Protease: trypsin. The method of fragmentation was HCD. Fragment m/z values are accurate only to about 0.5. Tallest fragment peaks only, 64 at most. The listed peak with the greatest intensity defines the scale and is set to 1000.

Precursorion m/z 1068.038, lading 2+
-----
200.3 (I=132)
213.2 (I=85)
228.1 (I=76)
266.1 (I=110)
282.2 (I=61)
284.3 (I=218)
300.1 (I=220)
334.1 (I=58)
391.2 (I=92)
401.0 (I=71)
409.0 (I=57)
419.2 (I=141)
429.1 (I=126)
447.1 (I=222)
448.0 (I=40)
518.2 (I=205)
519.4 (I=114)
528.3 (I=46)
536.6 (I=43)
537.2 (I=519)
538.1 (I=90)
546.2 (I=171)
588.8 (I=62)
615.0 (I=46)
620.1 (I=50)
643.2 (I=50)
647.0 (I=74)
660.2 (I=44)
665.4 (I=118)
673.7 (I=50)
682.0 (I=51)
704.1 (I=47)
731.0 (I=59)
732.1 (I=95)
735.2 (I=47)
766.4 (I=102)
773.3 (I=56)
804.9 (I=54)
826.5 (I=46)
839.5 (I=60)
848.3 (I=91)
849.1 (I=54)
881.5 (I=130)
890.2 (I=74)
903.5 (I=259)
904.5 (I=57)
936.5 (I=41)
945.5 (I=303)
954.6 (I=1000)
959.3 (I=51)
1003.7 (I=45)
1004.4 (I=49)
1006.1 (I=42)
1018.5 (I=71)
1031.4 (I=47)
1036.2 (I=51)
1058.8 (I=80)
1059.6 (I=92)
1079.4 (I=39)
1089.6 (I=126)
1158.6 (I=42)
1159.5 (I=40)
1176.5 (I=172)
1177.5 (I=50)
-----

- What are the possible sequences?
  #1 NIPDSFVWSADHTKPGVHK - 99%

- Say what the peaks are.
  y17++ 954.6
y5 537.2
y17-H2O++ 945.5
y8 903.5
y2 284.3
y11 1176.5
y10 1089.6
y6 665.4
y2-H2O 266.1
y7 766.4
y15++ or b15++ 848.3
y5 iso1 538.1
parent-H2O++ 1058.8
b2 228.1
y11++ 588.8
y8 iso1 904.5
b7 773.3
y14++ 804.9
b8 959.3
y12++ 682.0
y11 iso1 1177.5
y11-H2O 1158.6

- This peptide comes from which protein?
  UPF0637 protein YktB (yktB, Q45498), residues 127 to 145.

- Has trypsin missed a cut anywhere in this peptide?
  There are none.